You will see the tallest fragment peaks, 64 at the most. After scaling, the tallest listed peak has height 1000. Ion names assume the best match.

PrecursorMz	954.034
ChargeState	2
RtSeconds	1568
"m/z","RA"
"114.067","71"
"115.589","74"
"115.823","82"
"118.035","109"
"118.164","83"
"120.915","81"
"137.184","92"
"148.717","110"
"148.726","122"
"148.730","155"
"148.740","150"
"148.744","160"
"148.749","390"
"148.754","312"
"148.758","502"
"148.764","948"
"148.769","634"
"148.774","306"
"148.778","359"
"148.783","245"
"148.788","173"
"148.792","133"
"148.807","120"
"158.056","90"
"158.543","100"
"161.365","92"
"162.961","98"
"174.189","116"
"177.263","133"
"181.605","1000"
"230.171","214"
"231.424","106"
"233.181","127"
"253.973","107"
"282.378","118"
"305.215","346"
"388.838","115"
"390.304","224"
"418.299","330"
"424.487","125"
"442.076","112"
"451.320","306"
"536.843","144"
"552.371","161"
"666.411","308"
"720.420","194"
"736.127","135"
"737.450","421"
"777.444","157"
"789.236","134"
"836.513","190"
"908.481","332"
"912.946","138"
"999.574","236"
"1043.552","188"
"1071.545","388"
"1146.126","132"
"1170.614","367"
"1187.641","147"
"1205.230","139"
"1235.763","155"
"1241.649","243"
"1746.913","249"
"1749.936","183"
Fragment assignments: y1 451.320, y2 552.371, y3 666.411, y4 737.450, y5 836.513, y6 999.574, y8 1187.641, b1 418.299, b4 720.420, b5 777.444, b6 908.481, b7 1071.545, b8 1170.614, b9 1241.649, a1 390.304, a7 1043.552, cleaved tag 305.215
Peptide: (tmtpro)-LNSTGMYVANTK(tmtpro) [0.99]
Chemical formula: C71[13C]14H141N17[15N]4O25S
Calculated mass: 1906.0479 Da
Explained intensity: 32%
Backbone bonds with an ion: 9 of 11
From protein: E3 ubiquitin-protein ligase UBR4 (Ubr4, A2AN08)

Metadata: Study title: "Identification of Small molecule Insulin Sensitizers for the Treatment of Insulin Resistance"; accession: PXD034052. The sample derives from Mus musculus. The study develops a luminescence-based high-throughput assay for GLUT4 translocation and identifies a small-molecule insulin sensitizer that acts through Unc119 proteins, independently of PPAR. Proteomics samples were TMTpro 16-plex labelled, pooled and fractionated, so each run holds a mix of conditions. The sample: multiplex: pooled TMTpro-16plex channels of mixed experimental conditions. Digestion: trypsin. MS instrument: Orbitrap Eclipse | fragmentation: HCD.